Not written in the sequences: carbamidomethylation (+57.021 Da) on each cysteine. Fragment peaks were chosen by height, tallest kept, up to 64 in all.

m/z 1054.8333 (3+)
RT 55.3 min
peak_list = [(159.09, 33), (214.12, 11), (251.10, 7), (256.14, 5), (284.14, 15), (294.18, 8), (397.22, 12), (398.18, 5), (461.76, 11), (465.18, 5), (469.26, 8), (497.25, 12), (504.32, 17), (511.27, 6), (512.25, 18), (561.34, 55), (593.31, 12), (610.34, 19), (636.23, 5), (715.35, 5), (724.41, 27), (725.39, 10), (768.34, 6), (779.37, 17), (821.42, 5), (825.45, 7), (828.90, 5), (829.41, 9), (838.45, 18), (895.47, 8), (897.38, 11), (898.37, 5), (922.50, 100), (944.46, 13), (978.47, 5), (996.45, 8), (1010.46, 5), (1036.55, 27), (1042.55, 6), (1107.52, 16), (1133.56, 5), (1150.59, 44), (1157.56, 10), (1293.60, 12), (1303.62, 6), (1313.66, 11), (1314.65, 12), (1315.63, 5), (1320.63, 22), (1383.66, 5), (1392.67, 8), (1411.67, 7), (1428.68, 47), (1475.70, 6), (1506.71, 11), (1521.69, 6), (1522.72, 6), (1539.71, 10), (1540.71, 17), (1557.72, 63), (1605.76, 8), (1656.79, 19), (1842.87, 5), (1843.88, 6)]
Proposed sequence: VNPWIDLGFDYWVEN[Deamidated]YNNPTYGPLFK (very likely)
Modifications: deamidation on N15
Chemical formula: C153H204N32O42
Matched intensity: 83%
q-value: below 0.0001
Protein match: Periplasmic oligopeptide-binding protein (oppA, A0A0D8FXN5)
Location: 342-367
Species: Ferrimicrobium acidiphilum
Identified fragments: 159.09 [imm(W)] | 214.12 [b2] | 256.14 [int PW-CO] | 284.14 [int PW] | 294.18 [y2] | 397.22 [int PWI] | 398.18 [int NPW] | 461.76 [y8++] | 465.18 [int DYW] | 469.26 [a4] | 497.25 [b4] | 504.32 [y4] | 511.27 [int NPWI] | 512.25 [int PWID] | 561.34 [y5] | 593.31 [b5-NH3] | 610.34 [b5] | 724.41 [y6] | 779.37 [y13++] | 821.42 [b7-NH3] | 825.45 [y7] | 828.90 [y14++] | 829.41 [y14++ 13C] | 838.45 [b7] | 895.47 [b8] | 922.50 [y8] | 1036.55 [y9] | 1042.55 [b9] | 1133.56 [y10-NH3] | 1150.59 [y10] | 1157.56 [b10] | 1313.66 [y11] | 1320.63 [b11] | 1411.67 [y12-NH3] | 1428.68 [y12] | 1506.71 [b12] | 1539.71 [y13-H2O] | 1540.71 [y13-NH3] | 1557.72 [y13] | 1605.76 [b13] | 1656.79 [y14] | 1842.87 [y15] | 1843.88 [y15 13C]

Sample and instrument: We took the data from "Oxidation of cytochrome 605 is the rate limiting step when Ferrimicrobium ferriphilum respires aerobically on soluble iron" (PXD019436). In terms of species, the sample is from Ferrimicrobium acidiphilum DSM 19497. Sample details: strain: DSM 19497; material: cells. Digestion: trypsin. Instrument: Orbitrap Fusion, HCD.